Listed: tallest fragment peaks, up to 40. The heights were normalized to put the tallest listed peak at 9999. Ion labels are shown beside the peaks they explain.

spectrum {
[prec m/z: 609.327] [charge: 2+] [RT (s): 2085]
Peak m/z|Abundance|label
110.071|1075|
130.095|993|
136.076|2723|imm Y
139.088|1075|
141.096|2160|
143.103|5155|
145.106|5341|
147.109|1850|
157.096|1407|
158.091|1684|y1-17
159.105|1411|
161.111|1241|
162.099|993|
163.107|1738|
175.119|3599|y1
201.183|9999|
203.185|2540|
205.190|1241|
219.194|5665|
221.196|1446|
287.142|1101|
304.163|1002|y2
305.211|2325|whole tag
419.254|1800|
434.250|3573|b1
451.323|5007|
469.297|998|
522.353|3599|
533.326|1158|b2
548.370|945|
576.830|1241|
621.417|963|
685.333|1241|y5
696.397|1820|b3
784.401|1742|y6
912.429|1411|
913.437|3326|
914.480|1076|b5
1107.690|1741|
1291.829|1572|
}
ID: [iTRAQ8plex]-EVYFAER
Match confidence: very high
Modified residues: an iTRAQ 8-plex tag on the N-terminus
Calculated monoisotopic mass: 1216.6395 Da
Bond coverage: 5 of 6
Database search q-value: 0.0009
Protein: Cysteine-rich protein 1 (CRIP1, P50238)
Protein positions: 10-16
Protein's organism: Homo sapiens
Observed mass: 1216.639 Da
Order taken from the database: F4-A5

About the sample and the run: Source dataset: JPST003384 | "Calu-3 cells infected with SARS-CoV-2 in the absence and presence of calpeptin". The sample is from Homo sapiens. Conditions of this sample: strain: Calu-3; material: cells. Enzyme: trypsin. The mass spectrometer was TripleTOF 5600.